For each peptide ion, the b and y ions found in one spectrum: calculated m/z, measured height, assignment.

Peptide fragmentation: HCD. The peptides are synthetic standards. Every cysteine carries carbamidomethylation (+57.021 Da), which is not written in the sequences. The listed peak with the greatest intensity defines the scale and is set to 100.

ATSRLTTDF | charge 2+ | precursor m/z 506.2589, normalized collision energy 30
<peaks>
	mz[166.086]=79 [y1]
	mz[173.092]=22 [b2]
	mz[281.113]=39 [y2]
	mz[315.682]=3 [b6(2+)]
	mz[382.161]=3 [y3]
	mz[416.225]=12 [b4]
	mz[423.719]=2 [b8(2+)]
	mz[470.740]=2 [y8(2+)]
	mz[529.309]=10 [b5]
	mz[630.357]=25 [b6]
	mz[731.405]=28 [b7]
	mz[752.394]=4 [y6]
	mz[839.426]=38 [y7]
	mz[846.432]=100 [b8]
	mz[940.473]=10 [y8]
</peaks>

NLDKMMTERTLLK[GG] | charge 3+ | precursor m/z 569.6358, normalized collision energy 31
<peaks>
	mz[228.134]=38 [b2]
	mz[261.156]=58 [y1]
	mz[343.161]=12 [b3]
	mz[374.240]=14 [y2]
	mz[471.256]=4 [b4]
	mz[553.305]=4 [y8(2+)]
	mz[560.268]=12 [b9(2+)]
	mz[602.297]=15 [b5]
	mz[610.792]=21 [b10(2+)]
	mz[618.826]=4 [y9(2+)]
	mz[667.334]=62 [b11(2+)]
	mz[682.873]=6 [y10(2+)]
	mz[723.876]=100 [b12(2+)]
	mz[740.387]=24 [y11(2+)]
	mz[796.929]=97 [y12(2+)]
	mz[963.427]=3 [b8]
	mz[1105.603]=6 [y8]
	mz[1236.644]=5 [y9]
	mz[1333.660]=4 [b11]
</peaks>

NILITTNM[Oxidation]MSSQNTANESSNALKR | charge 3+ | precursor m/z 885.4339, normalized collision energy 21
<peaks>
	mz[228.134]=30 [b2]
	mz[341.218]=45 [b3]
	mz[454.302]=20 [b4]
	mz[803.893]=5 [y15(2+)]
	mz[869.413]=5 [y16(2+)]
	mz[942.931]=5 [y17(2+)]
	mz[999.952]=20 [y18(2+)]
	mz[1050.476]=25 [y19(2+)]
	mz[1101.000]=100 [y20(2+)]
	mz[1157.542]=60 [y21(2+)]
	mz[1214.084]=55 [y22(2+)]
</peaks>

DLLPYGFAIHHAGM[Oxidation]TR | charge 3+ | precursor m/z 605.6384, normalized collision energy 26
<peaks>
	mz[229.118]=27 [b2]
	mz[342.202]=5 [b3]
	mz[344.663]=2 [y6(2+)]
	mz[480.223]=1 [y4]
	mz[505.253]=1 [y9(2+)]
	mz[551.261]=2 [y5]
	mz[578.788]=1 [y10(2+)]
	mz[607.298]=10 [y11(2+)]
	mz[688.320]=2 [y6]
	mz[688.830]=9 [y12(2+)]
	mz[737.356]=100 [y13(2+)]
	mz[793.898]=7 [y14(2+)]
	mz[825.378]=3 [y7]
	mz[1009.500]=1 [y9]
</peaks>

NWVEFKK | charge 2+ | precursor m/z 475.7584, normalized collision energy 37
<peaks>
	mz[147.113]=33 [y1]
	mz[275.208]=53 [y2]
	mz[301.130]=29 [b2]
	mz[400.198]=14 [b3]
	mz[418.737]=3 [y6(2+)]
	mz[422.276]=59 [y3]
	mz[529.241]=2 [b4]
	mz[551.319]=47 [y4]
	mz[650.387]=100 [y5]
	mz[836.466]=14 [y6]
</peaks>

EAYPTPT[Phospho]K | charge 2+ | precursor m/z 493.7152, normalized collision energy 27
<peaks>
	mz[147.113]=30 [y1]
	mz[201.087]=44 [b2]
	mz[312.144]=36 [y5(2+)]
	mz[364.150]=10 [b3]
	mz[393.675]=9 [y6(2+)]
	mz[425.180]=24 [y3]
	mz[526.227]=18 [y4]
	mz[623.280]=100 [y5]
	mz[786.343]=31 [y6]
	mz[857.380]=9 [y7]
</peaks>

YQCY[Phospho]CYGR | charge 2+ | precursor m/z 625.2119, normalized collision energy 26
<peaks>
	mz[175.119]=4 [y1]
	mz[232.140]=10 [y2]
	mz[292.129]=35 [b2]
	mz[395.204]=6 [y3]
	mz[452.160]=6 [b3]
	mz[479.651]=10 [y6(2+)]
	mz[543.680]=17 [y7(2+)]
	mz[555.234]=8 [y4]
	mz[798.264]=25 [y5]
	mz[958.295]=100 [y6]
</peaks>

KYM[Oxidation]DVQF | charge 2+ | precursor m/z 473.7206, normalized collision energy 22
<peaks>
	mz[166.086]=93 [y1]
	mz[292.166]=2 [b2]
	mz[294.145]=13 [y2]
	mz[327.152]=16 [b5(2+)]
	mz[391.181]=16 [b6(2+)]
	mz[439.201]=10 [b3]
	mz[554.228]=13 [b4]
	mz[653.296]=96 [b5]
	mz[781.355]=100 [b6]
</peaks>

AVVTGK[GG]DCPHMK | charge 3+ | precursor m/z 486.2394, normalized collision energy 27
<peaks>
	mz[147.113]=10 [y1]
	mz[171.113]=38 [b2]
	mz[270.181]=6 [b3]
	mz[278.153]=11 [y2]
	mz[393.211]=2 [b7(2+)]
	mz[415.212]=5 [y3]
	mz[512.265]=14 [y4]
	mz[515.234]=13 [y7(2+)]
	mz[543.745]=47 [y8(2+)]
	mz[594.268]=91 [y9(2+)]
	mz[643.803]=100 [y10(2+)]
	mz[672.296]=11 [y5]
	mz[693.337]=4 [y11(2+)]
	mz[787.323]=22 [y6]
	mz[1029.460]=2 [y7]
	mz[1086.482]=14 [y8]
	mz[1187.530]=3 [y9]
</peaks>

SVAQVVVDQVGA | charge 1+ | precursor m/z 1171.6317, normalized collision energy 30
<peaks>
	mz[187.108]=23 [b2]
	mz[258.145]=10 [b3]
	mz[386.203]=59 [b4]
	mz[485.272]=100 [b5]
	mz[584.340]=73 [b6]
	mz[588.299]=4 [y6]
	mz[683.409]=25 [b7]
	mz[798.436]=13 [b8]
	mz[926.494]=18 [b9]
	mz[1025.563]=9 [b10]
</peaks>

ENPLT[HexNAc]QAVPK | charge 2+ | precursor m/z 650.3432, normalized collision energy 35
<peaks>
	mz[147.113]=7 [y1]
	mz[244.093]=40 [b2]
	mz[244.166]=100 [y2]
	mz[341.146]=13 [b3]
	mz[343.234]=15 [y3]
	mz[414.271]=15 [y4]
	mz[454.230]=19 [b4]
	mz[542.330]=16 [y5]
	mz[1056.594]=5 [y8]
</peaks>

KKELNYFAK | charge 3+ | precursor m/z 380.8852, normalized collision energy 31
<peaks>
	mz[129.102]=92 [b2(2+)]
	mz[147.113]=68 [y1]
	mz[183.113]=6 [y3(2+)]
	mz[193.624]=2 [b3(2+)]
	mz[218.150]=96 [y2]
	mz[257.197]=5 [b2]
	mz[264.644]=9 [y4(2+)]
	mz[365.218]=100 [y3]
	mz[386.240]=7 [b3]
	mz[499.324]=15 [b4]
	mz[506.777]=7 [y8(2+)]
	mz[528.282]=60 [y4]
	mz[613.367]=7 [b5]
	mz[642.325]=6 [y5]
	mz[776.430]=4 [b6]
	mz[884.451]=2 [y7]
</peaks>

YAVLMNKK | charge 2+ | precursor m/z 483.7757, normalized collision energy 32
<peaks>
	mz[147.113]=9 [y1]
	mz[235.108]=100 [b2]
	mz[275.208]=12 [y2]
	mz[317.191]=5 [y5(2+)]
	mz[334.176]=17 [b3]
	mz[366.725]=17 [y6(2+)]
	mz[389.251]=23 [y3]
	mz[402.244]=12 [y7(2+)]
	mz[447.260]=2 [b4]
	mz[520.291]=49 [y4]
	mz[633.375]=79 [y5]
	mz[732.444]=83 [y6]
	mz[803.481]=43 [y7]
</peaks>